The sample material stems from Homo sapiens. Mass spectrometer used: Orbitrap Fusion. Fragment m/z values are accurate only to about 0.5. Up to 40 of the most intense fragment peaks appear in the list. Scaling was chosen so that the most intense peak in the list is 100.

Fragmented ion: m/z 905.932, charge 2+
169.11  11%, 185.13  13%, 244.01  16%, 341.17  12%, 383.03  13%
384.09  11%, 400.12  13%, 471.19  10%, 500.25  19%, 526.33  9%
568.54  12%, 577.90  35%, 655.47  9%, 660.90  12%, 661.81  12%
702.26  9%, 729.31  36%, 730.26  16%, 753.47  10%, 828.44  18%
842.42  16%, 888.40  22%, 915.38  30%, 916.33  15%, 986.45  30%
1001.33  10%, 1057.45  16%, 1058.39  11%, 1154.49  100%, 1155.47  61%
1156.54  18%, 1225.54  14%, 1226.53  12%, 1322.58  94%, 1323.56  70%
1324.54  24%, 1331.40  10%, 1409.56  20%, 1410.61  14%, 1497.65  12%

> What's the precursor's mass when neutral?
Multiplying (m/z − 1.00728) by 2 gives a neutral mass of 1809.849 Da.

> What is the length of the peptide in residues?
21 residues in total.

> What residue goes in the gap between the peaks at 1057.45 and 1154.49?
The peaks are 97.04 apart, matching proline (P) with residue mass 97.05.

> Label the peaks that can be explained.
185.13: y1
729.31: y8
828.44: y9
915.38: y10
986.45: y11
1057.45: y12
1154.49: y13
577.90: y13^2+
1225.54: y14
1322.58: y15
661.81: y15^2+
1409.56: y16
244.01: b3
1226.53: b15
471.19: b6-18
730.26: y8 iso1
916.33: y10 iso1
1058.39: y12 iso1
1155.47: y13 iso1
1323.56: y15 iso1
1410.61: y16 iso1

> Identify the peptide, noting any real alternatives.
GDAASSPAPAASVGSSQGGAR(+10) (prob. 99%)

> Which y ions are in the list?
y1, y8, y9, y10, y11, y12, y13, y14, y15 and y16.

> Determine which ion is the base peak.
Peak at m/z 1154.49, assigned y13: the last 13 residues (PAASVGSSQGGAR), charge 1+.

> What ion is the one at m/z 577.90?
What appears at m/z 577.90 is y13^2+, namely the last 13 residues (PAASVGSSQGGAR), charge 2+.

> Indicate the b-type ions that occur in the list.
b3 and b15.